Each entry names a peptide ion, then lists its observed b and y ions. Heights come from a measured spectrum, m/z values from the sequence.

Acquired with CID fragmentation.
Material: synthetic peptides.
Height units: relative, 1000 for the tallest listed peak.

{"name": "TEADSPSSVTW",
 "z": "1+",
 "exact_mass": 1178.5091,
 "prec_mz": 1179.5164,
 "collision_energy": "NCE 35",
 "x": [1078.469,975.427,949.426,878.389,874.379,775.310,763.362,688.278,676.330,601.246,579.277,504.194,492.245,417.162,405.213],
 "rel": [2,512,88,27,1000,82,141,79,455,30,4,23,8,17,9],
 "ion": ["y10","b10","y9","y8","b9","b8","y7","b7","y6","b6","y5","b5","y4","b4","y3"]}

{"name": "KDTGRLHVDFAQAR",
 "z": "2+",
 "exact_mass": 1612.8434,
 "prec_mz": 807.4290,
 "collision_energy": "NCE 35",
 "x": [1439.739,1370.729,1368.702,1269.681,1240.643,1212.660,1169.606,1056.558,1022.538,943.474,907.511,808.442,743.381,720.373,707.347,685.868,684.855,671.383,635.344,620.825,606.833,592.320,585.307,558.299,511.773,472.241,454.259,445.252,404.725,402.198,374.215,345.177,246.156,244.129],
 "rel": [12,1,3,1,5,1,4,34,255,21,12,1,69,14,22,1000,12,6,8,3,7,355,2,17,2,3,1,5,1,1,4,1,1,1],
 "ion": ["b13","y12","b12","y11","b11","y10","b10","y9","b9","y8","b8","b7","y13²⁺","b13²⁺","y6","y12²⁺","b12²⁺","b6","y11²⁺","b11²⁺","y10²⁺","y5","b10²⁺","b5","b9²⁺","y8²⁺","b8²⁺","y4","b7²⁺","b4","y3","b3","y2","b2"]}

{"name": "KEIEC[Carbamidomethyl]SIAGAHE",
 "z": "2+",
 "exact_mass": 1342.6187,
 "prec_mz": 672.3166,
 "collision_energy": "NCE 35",
 "x": [1215.531,1196.573,1086.488,1059.514,988.477,973.404,931.455,860.418,844.362,747.334,684.331,660.302,608.269,598.790,597.299,530.261,500.271,494.742,487.206,484.215,466.231,413.178,374.171,371.229,356.156,342.669,285.119,258.145],
 "rel": [447,10,623,1000,107,451,288,242,512,47,187,62,312,686,121,14,121,12,8,386,38,249,1,105,51,2,356,81],
 "ion": ["y11","b11","y10","b10","b9","y9","b8","b7","y8","b6","y7","b5","y11²⁺","b11²⁺","y6","b10²⁺","b4","b9²⁺","y9²⁺","y5","b8²⁺","y4","b6²⁺","b3","y3","y7²⁺","y2","b2"]}

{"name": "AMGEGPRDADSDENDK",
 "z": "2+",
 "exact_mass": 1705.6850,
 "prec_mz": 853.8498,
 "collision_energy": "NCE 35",
 "x": [1560.587,1504.615,1447.593,1445.560,1331.517,1318.551,1261.529,1202.474,1087.447,1008.375,1000.415,893.348,885.388,822.311,818.331,814.351,780.797,752.811,724.300,723.284,707.284,699.324,666.262,659.779,631.268,620.252,601.741,544.227,543.223,505.225,500.711,446.170,443.198,407.679,389.149,376.183,262.140],
 "rel": [259,33,10,118,262,63,48,589,58,58,1000,197,99,102,127,336,105,239,41,16,690,66,29,555,29,37,16,11,6,241,3,14,3,3,10,95,37],
 "ion": ["b15","y14","y13","b14","b13","y12","y11","b12","b11","y9","b10","y8","b9","y7","y15²⁺","b8","b15²⁺","y14²⁺","y13²⁺","b14²⁺","y6","b7","b13²⁺","y12²⁺","y11²⁺","y5","b12²⁺","b11²⁺","b6","y4","b10²⁺","b5","b9²⁺","b8²⁺","b4","y3","y2"]}

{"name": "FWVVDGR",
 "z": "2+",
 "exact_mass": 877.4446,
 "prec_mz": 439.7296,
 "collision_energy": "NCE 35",
 "x": [731.383,704.340,647.319,545.304,532.292,446.236,433.223,366.195,347.167,334.155,273.156,232.140,223.622,175.119],
 "rel": [33,2,59,1000,32,297,11,20,81,884,3,169,1,83],
 "ion": ["y6","b6","b5","y5","b4","y4","b3","y6²⁺","y3","b2","y5²⁺","y2","y4²⁺","y1"]}

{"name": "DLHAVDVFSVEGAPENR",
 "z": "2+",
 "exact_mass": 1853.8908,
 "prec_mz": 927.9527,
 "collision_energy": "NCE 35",
 "x": [1680.786,1626.787,1566.743,1489.728,1437.701,1418.691,1340.648,1319.623,1269.611,1212.589,1204.596,1105.527,1083.547,984.479,958.459,897.446,871.427,870.439,840.897,813.897,783.875,772.358,750.378,745.368,719.354,660.315,651.310,643.316,635.309,586.294,553.267,542.277,536.283,515.257,449.227,437.214,436.217,418.204,366.177,289.162],
 "rel": [29,7,51,341,10,461,932,855,144,421,377,863,132,144,685,519,262,298,13,797,11,571,543,13,7,2,367,575,24,165,7,6,303,1000,16,307,7,12,230,79],
 "ion": ["b16","y15","b15","y14","b14","y13","b13","y12","b12","b11","y11","y10","b10","b9","y9","b8","y8","y16²⁺","b16²⁺","y15²⁺","b15²⁺","y7","b7","y14²⁺","b14²⁺","y12²⁺","b6","y6","b12²⁺","y5","y10²⁺","b10²⁺","b5","y4","b8²⁺","b4","y8²⁺","y3","b3","y2"]}

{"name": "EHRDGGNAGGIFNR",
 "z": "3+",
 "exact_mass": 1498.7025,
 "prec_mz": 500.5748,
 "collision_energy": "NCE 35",
 "x": [1064.487,962.480,951.403,905.459,894.381,848.437,837.360,766.323,734.394,685.837,663.357,663.303,652.280,617.308,606.336,606.281,595.258,549.314,539.257,538.237,532.747,476.205,453.233,447.694,436.230,424.722,423.210,419.184,383.665,367.701,332.182,326.644,303.672,298.133,289.162,275.161,269.622,267.109,218.619,175.119],
 "rel": [1,4,16,2,6,6,15,32,122,34,928,928,16,239,437,437,1,165,11,13,192,179,21,238,1000,43,13,379,145,66,59,15,34,4,88,69,8,22,5,49],
 "ion": ["b11","y10","b10","y9","b9","y8","b8","b7","y7","y13²⁺","y6","b13²⁺","b6","y12²⁺","y5","b12²⁺","b5","y4","y11²⁺","b4","b11²⁺","b10²⁺","y9²⁺","b9²⁺","y3","y8²⁺","b3","b8²⁺","b7²⁺","y7²⁺","y6²⁺","b6²⁺","y5²⁺","b5²⁺","y2","y4²⁺","b4²⁺","b2","y3²⁺","y1"]}

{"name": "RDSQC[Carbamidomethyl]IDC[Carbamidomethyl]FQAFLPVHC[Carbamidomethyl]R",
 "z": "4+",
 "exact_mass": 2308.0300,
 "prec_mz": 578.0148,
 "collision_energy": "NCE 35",
 "x": [1182.467,1127.578,1035.398,1019.458,999.519,987.951,928.482,919.422,911.913,875.368,831.898,821.361,781.414,775.356,764.819,760.341,717.842,712.313,691.285,679.975,668.330,655.766,650.964,647.257,637.827,608.278,591.737,571.277,564.293,554.934,518.203,517.240,500.263,487.226,478.897,472.209,464.745,438.187,425.554,391.211,380.674,376.531,359.167,335.150,334.668,324.132,310.166,286.142,272.135,261.143,244.117,191.097,180.087,175.119,168.078],
 "rel": [5,1,13,3,1,2,24,4,31,21,173,15,20,1000,15,108,228,12,60,11,32,33,3,210,180,61,37,19,125,88,65,149,131,87,48,27,99,53,24,30,125,38,51,106,106,115,15,5,22,8,24,1,1,8,1],
 "ion": ["b9","y9","b8","y16²⁺","y8","b16²⁺","y7","b15²⁺","y14²⁺","b7","y13²⁺","b13²⁺","y6","y12²⁺","b12²⁺","b6","y11²⁺","b17³⁺","b11²⁺","y16³⁺","y5","b10²⁺","y15³⁺","b5","y10²⁺","y14³⁺","b9²⁺","y4","y9²⁺","y13³⁺","b8²⁺","y12³⁺","y8²⁺","b4","y11³⁺","y3","y7²⁺","b7²⁺","y10³⁺","y6²⁺","b6²⁺","y9³⁺","b3","y2","y5²⁺","b5²⁺","y7³⁺","y4²⁺","b2","y6³⁺","b4²⁺","y4³⁺","b3²⁺","y1","y2²⁺"]}

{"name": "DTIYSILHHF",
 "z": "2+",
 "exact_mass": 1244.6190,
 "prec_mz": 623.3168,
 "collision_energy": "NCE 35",
 "x": [1130.599,1080.547,1029.552,943.488,916.468,806.429,753.404,693.345,666.372,580.261,565.803,553.288,540.777,515.279,493.229,472.248,458.737,440.204,377.206,330.166,303.145,217.082],
 "rel": [1,64,97,133,1000,48,974,41,288,81,245,408,361,468,76,2,259,274,16,150,263,81],
 "ion": ["y9","b9","y8","b8","y7","b7","y6","b6","y5","b5","y9²⁺","y4","b9²⁺","y8²⁺","b4","b8²⁺","y7²⁺","y3","y6²⁺","b3","y2","b2"]}

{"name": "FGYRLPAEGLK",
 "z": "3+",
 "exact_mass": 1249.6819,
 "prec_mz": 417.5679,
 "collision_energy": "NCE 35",
 "x": [991.500,934.478,805.436,734.398,727.435,637.346,614.351,552.795,552.314,523.803,517.298,496.253,467.743,446.261,442.272,403.221,368.160,367.703,364.221,319.176,317.218,307.679,262.634,260.197,259.153,205.097,147.113],
 "rel": [9,1,4,1,2,47,70,1000,1000,342,43,21,18,32,39,32,44,44,2,28,27,86,8,2,1,47,8],
 "ion": ["b9","b8","b7","b6","y7","b5","y6","b10²⁺","y10²⁺","y9²⁺","y5","b9²⁺","b8²⁺","y4","y8²⁺","b7²⁺","b3","b6²⁺","y7²⁺","b5²⁺","y3","y6²⁺","b4²⁺","y2","y5²⁺","b2","y1"]}

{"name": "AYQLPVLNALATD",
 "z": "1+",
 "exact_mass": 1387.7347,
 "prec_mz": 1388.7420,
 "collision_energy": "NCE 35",
 "x": [1255.704,1154.657,1154.642,1083.620,1026.583,970.536,913.499,899.499,816.446,785.456,717.378,672.372,604.294,573.303,476.250],
 "rel": [969,1000,1000,808,225,517,646,87,16,229,43,53,22,39,16],
 "ion": ["b12","b11","y11","b10","y10","b9","y9","b8","y8","b7","y7","b6","y6","b5","b4"]}

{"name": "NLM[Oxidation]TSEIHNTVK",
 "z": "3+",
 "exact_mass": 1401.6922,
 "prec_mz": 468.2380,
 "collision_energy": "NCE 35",
 "x": [1157.526,1056.478,1028.537,927.489,840.457,805.376,711.415,692.292,644.832,628.801,598.331,588.290,579.266,563.249,528.743,514.772,476.217,464.248,461.272,420.732,375.170,356.211,347.229,299.669,246.181,231.140,228.134,174.118,147.113],
 "rel": [1,1,1,4,4,2,8,9,52,4,21,1000,76,6,2,197,4,1,14,15,25,89,5,17,2,1,81,1,5],
 "ion": ["b10","b9","y9","y8","y7","b7","y6","b6","y11²⁺","b11²⁺","y5","y10²⁺","b10²⁺","b5","b9²⁺","y9²⁺","b4","y8²⁺","y4","y7²⁺","b3","y6²⁺","y3","y5²⁺","y2","y4²⁺","b2","y3²⁺","y1"]}

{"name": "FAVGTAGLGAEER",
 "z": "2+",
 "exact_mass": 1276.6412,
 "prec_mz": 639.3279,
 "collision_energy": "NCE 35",
 "x": [1130.580,1103.537,1059.543,974.494,960.474,903.453,845.452,802.405,774.414,731.368,717.393,674.347,604.309,565.794,561.263,547.287,530.275,504.241,480.741,476.250,452.230,433.204,401.706,375.203,337.677,318.181,304.162,219.113],
 "rel": [9,34,164,64,724,228,63,560,78,1000,240,204,60,41,894,208,829,195,14,80,16,118,10,39,4,86,91,136],
 "ion": ["y12","b12","y11","b11","y10","y9","b10","y8","b9","y7","b8","y6","b7","y12²⁺","y5","b6","y11²⁺","y4","y10²⁺","b5","y9²⁺","y3","y8²⁺","b4","y6²⁺","b3","y2","b2"]}

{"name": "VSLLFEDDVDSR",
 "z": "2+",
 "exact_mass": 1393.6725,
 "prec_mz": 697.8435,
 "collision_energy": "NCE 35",
 "x": [1295.611,1220.568,1208.579,1133.536,1095.495,1018.509,982.411,919.441,835.343,804.414,706.300,689.387,648.309,604.793,591.273,560.344,548.251,491.709,476.246,418.175,413.276,377.178,300.192,262.151],
 "rel": [15,15,47,110,250,97,1000,72,575,68,194,271,59,197,121,138,39,25,62,13,145,96,88,113],
 "ion": ["y11","b11","y10","b10","y9","b9","y8","b8","y7","b7","y6","b6","y11²⁺","y10²⁺","y5","b5","y9²⁺","y8²⁺","y4","y7²⁺","b4","y3","b3","y2"]}